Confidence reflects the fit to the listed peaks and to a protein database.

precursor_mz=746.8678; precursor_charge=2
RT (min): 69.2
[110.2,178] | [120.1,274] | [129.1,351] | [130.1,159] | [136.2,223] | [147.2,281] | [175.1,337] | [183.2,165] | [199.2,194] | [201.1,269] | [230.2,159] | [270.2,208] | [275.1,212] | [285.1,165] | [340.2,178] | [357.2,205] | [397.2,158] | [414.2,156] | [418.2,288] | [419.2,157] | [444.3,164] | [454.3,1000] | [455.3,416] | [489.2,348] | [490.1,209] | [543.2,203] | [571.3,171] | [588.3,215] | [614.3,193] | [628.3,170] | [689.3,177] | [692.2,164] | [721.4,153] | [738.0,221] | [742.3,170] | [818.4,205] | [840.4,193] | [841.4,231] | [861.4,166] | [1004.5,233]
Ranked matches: {"SSLSNWESDNLLK": "90%"}
Mods: none | Precursor mass error: +0.3 ppm | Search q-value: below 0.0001 | Observed mass: 1491.721 Da | Stretches of unproven order: L3-N5, S8-K13
Assigned peaks:
ion	m/z
y1-H2O	129.1
y1 or a2	147.2
b2	175.1
b3-H2O	270.2
b4-H2O	357.2
b5	489.2
y6	689.3
parent-H2O²⁺	738.0
y7	818.4
y8	1004.5

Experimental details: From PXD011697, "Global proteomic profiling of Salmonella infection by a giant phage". Organism of origin: Salmonella phage SPN3US. Experimental condition: material: cells; medium: M9CA medium with glucose. Digestion of the proteins employed trypsin. MS/MS acquired on Orbitrap Fusion Lumos. Fragment m/z values are accurate only to about 0.5.